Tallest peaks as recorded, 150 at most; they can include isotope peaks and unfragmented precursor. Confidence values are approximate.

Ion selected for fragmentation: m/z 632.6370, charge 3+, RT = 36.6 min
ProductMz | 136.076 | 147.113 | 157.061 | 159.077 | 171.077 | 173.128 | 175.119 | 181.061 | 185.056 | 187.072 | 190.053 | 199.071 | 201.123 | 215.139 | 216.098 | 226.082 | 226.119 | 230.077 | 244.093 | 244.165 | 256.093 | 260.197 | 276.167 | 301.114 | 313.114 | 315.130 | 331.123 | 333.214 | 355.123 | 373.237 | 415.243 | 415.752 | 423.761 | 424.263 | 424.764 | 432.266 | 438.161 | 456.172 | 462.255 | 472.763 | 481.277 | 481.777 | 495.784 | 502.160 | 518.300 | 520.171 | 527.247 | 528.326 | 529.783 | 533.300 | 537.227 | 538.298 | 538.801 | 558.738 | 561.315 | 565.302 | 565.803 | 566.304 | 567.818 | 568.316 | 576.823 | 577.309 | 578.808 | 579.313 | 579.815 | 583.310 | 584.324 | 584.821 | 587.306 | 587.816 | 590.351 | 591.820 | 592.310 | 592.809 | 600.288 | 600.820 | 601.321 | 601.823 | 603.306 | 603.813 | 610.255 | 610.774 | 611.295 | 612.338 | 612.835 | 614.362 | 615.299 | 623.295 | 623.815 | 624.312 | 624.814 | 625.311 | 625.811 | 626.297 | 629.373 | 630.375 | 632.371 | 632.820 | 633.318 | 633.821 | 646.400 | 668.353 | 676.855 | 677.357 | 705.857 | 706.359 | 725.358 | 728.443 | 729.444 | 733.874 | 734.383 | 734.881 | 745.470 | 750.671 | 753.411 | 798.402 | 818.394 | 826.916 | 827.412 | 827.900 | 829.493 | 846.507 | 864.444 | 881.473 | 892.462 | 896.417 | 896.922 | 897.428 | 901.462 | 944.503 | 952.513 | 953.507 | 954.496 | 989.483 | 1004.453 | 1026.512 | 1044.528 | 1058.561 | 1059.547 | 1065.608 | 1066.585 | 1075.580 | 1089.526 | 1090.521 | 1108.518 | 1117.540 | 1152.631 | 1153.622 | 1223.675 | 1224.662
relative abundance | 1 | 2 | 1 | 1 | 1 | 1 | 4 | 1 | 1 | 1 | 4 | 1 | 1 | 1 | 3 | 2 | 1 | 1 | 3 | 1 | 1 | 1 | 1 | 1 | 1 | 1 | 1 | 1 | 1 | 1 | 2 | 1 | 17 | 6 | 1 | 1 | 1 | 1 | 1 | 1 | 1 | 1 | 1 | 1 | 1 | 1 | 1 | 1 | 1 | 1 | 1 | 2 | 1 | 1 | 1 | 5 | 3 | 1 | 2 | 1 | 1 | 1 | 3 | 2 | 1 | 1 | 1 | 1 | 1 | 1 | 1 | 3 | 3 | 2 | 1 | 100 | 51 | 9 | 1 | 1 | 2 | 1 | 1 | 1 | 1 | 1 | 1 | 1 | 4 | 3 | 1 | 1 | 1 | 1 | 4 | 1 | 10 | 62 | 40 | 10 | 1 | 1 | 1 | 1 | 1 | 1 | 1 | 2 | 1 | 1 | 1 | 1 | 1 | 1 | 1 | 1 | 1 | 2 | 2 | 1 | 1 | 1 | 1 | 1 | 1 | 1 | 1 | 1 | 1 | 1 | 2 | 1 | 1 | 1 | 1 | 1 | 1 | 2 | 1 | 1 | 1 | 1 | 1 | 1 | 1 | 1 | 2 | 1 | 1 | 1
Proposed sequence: NEGENEASLAQYKESVK
ID confidence: very likely
Modified residues: none
Chemical formula: C79H126N22O32
Calculated mass: 1894.8908 Da
Mass error: -0.9 ppm
Bonds covered: 14 of 16
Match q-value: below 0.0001
Protein match: Small ribosomal subunit protein mS35 (Mrps35, Q8BJZ4)
Position in protein: 298-314
Precursor neutral mass: 1894.889 Da
Residues the ladder does not order: N1-E2, S15-V16
Ions assigned: immonium Y (136.076); y1 (147.113); a2 (216.098); b2-H2O (226.082); b2 (244.093); b3 (301.114); y3 (333.214); y4 (462.255); y9++ (533.300); y10-H2O++ (567.818); y10-H2O++ isotope (568.316); y10++ (576.823); y5 (590.351); y11-NH3++ (603.813); y11++ (612.338); y11++ isotope (612.835); y12-NH3++ (668.353); y12++ (676.855); y12++ isotope (677.357); y13-NH3++ (725.358); y13++ (733.874); y6 (753.411); y14++ (798.402); y15-NH3++ (818.394); y15++ (826.916); y15++ isotope (827.412); y7-NH3 (864.444); y7 (881.473); y8 (952.513); y9 (1065.608); y10 (1152.631); y11 (1223.675)

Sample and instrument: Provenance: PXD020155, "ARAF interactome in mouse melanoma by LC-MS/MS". The sample was prepared from Mus musculus. Conditions of this sample: strain: NRAS-mutated mouse melanoma cells; material: cultured melanoma cells; medium: HAM F-12 with 10% fetal bovine serum; extract: anti-ARAF immunoprecipitation, on-bead tryptic digest. The digestion used trypsin. Fragmentation by HCD; spectra measured on Q Exactive HF-X.